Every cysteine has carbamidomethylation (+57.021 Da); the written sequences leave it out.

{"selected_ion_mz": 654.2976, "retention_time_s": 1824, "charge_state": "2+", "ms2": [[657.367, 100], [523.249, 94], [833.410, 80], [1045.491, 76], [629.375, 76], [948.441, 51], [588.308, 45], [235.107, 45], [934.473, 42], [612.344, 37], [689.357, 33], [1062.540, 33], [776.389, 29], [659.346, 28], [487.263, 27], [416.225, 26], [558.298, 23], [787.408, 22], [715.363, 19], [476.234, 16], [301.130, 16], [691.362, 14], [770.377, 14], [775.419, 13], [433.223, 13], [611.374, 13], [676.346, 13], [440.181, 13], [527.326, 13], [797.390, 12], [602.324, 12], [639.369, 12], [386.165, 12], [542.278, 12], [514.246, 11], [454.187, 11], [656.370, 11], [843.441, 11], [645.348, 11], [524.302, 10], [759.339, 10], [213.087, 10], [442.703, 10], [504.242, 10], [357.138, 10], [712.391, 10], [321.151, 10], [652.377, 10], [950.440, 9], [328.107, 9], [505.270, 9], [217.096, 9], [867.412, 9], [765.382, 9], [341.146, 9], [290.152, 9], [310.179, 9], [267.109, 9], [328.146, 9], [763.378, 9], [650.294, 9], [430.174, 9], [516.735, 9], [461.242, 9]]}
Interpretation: DFPDGSTTASPGR (very high)
Mods: none | Mass error: +1.3 ppm | Explained intensity: 38% | Bonds covered: 8 of 12 | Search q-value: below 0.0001
Peak assignments:
416.225	y(4)
487.263	y(5)
588.308	y(6)
689.357	y(7)
776.389	y(8)
833.410	y(9)
948.441	y(10)
1045.491	y(11)
523.249	y(11)²⁺
514.246	y(11)-H2O²⁺
235.107	a(2)
357.138	int PDGS

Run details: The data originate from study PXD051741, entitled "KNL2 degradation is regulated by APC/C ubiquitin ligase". The sample was taken from Arabidopsis thaliana. Recorded for this sample: extract: IgG bead affinity purification, in-gel tryptic digest. Protease used: trypsin. For these measurements the instrument was maXis.